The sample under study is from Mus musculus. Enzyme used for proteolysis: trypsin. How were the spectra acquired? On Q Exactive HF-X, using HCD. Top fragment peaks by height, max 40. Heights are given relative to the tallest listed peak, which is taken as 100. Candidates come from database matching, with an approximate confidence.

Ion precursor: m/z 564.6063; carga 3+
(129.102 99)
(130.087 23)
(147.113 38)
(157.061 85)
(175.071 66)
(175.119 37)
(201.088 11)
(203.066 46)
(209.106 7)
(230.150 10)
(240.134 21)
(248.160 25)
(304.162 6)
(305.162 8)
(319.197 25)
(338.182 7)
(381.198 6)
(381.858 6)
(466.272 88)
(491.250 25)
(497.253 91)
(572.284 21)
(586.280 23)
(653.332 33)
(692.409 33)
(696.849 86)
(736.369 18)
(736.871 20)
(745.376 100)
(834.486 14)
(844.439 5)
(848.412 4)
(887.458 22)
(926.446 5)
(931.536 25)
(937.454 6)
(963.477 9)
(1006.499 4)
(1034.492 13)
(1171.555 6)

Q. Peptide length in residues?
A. 14 residues in total.

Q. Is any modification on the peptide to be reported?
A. No.

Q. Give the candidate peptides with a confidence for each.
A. SDPSWRPHSWHATK
Confidence in the match: 99%
Runners-up: n/a

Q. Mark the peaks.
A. y1-H2O (129.102), y1-NH3 (130.087), y1 (147.113), a2 (175.071), b2 (203.066), y2-H2O (230.150), y2 (248.160), y3 (319.197), y12³⁺ (497.253), y10²⁺ (653.332), y11²⁺ (696.849), y12-H2O²⁺ (736.369), y12-H2O²⁺ M+1 (736.871), y12²⁺ (745.376), y7-H2O (848.412), y8 (963.477)